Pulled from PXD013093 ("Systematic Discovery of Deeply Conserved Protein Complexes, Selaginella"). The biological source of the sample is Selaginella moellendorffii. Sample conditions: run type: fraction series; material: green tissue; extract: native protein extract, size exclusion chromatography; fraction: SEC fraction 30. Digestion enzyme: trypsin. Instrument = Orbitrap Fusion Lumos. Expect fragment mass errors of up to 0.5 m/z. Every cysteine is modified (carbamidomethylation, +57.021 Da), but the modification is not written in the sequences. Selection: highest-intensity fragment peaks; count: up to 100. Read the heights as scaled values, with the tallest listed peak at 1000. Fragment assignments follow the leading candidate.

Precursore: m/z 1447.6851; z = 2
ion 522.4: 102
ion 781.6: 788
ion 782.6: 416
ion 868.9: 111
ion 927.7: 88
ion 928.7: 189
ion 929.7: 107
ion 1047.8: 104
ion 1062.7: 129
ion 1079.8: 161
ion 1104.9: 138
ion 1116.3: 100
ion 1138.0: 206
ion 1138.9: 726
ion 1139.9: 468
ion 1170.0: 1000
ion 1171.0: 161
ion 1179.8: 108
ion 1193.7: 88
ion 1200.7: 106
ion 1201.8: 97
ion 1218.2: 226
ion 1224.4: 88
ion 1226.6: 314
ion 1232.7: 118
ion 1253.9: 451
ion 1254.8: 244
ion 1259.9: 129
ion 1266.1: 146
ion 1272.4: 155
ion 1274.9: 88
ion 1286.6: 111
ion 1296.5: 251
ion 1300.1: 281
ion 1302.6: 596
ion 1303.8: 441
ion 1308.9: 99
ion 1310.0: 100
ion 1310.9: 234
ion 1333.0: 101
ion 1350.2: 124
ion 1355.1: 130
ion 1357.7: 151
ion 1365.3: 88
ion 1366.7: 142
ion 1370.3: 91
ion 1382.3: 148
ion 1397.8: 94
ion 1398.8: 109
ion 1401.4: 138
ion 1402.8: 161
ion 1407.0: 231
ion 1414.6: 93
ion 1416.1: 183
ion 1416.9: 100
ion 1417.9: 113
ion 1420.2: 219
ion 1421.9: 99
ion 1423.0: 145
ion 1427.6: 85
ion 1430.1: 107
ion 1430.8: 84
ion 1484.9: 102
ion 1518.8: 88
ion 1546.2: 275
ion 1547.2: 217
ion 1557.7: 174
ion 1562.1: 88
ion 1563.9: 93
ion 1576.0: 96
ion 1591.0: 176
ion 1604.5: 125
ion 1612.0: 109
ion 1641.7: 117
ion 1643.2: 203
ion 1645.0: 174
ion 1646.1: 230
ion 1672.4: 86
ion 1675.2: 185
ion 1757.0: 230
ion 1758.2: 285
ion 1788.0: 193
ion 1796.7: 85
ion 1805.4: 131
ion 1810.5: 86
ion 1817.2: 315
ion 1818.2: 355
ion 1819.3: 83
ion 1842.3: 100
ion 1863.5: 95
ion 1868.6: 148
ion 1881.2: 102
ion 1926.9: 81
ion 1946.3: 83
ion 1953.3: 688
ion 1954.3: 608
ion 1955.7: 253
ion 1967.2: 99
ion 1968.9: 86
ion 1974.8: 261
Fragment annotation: {"781.6": "y7", "782.6": "y7 M+1", "928.7": "y8", "929.7": "y8 M+1", "1047.8": "y18 2+", "1138.9": "y10", "1139.9": "y10 M+1", "1170.0": "y20 2+", "1232.7": "b11-H2O", "1253.9": "y11", "1254.8": "y11 M+1", "1355.1": "y23 2+", "1645.0": "y14", "1757.0": "b15", "1758.2": "b15 M+1", "1817.2": "y16", "1818.2": "y16 M+1", "1967.2": "b17"}
Likeliest peptide: SVEQLPM[Oxidation]NYGDVEYDPLFPFGYGLK [strong, 90%]
Calculated monoisotopic mass: 2893.3520 Da; Precursor error: +1.2 ppm; Explained intensity: 32%; Bond coverage: 9 of 24; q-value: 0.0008